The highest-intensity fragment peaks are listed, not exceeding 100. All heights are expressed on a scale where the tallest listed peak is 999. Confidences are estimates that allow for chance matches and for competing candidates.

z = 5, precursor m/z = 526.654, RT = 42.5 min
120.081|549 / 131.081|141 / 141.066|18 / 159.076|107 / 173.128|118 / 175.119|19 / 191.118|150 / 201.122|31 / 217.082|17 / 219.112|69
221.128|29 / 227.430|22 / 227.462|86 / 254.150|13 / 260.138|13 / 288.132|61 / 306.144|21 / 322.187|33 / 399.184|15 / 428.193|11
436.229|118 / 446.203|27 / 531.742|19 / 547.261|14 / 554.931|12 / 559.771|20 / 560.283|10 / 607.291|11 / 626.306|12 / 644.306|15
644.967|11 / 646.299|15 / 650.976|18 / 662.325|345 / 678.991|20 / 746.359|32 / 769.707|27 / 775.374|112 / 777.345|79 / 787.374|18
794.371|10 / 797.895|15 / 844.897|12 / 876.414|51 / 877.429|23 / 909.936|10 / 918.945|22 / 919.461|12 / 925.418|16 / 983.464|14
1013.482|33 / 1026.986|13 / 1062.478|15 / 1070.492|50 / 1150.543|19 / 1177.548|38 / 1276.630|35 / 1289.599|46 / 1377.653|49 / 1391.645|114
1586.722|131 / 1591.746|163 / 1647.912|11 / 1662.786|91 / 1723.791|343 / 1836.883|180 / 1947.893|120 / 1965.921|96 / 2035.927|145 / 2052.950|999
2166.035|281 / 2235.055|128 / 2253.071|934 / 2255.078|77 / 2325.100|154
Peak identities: y1 +R 175.119, y2 +F 322.187, y3 +N 436.229, y5 +PE 662.325, y6 +D 777.345, y7 +V 876.414, y8 +H(cam) 1070.492, y12 1586.722, y13 +H 1723.791, y14 +L 1836.883, y14++ 918.945, y15 +E 1965.921, y15++ 983.464, y16 +S 2052.950, y16++ 1026.986, y17 +L 2166.035, y18 +S 2253.071, y19+++ +A 775.374, b2 +GT 159.076, b3 +F 306.144, y4-H2O 547.261, y14-H2O++ 909.936, y15-H2O 1947.893, y16-NH3 2035.927, y18-H2O 2235.055, b2-H2O 141.066, b3-H2O 288.132, b5-H2O 446.203, a2 131.081, internal SL-CO 173.128, internal FA-CO 191.118, internal SL 201.122, internal SE 217.082, internal FA 219.112, imm(F) 120.081
Best candidate: GTFASLSELHC(cam)DKLH(cam)VDPENFR
Chance of being right: 0.35
Runners-up: GTFASLSELHC(cam)D(cam)KLHVDPENFR 0.20; GTFASLSELH(cam)C(cam)DKLHVDPENFR 0.15
The peaks do not settle the modification site.

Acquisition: Taxonomy: Mus musculus. Sample conditions: strain: C57BL/6; material: bone marrow; method: proteomics LC-MS/MS, Orbitrap Exploris 240. The proteins underwent trypsin digestion.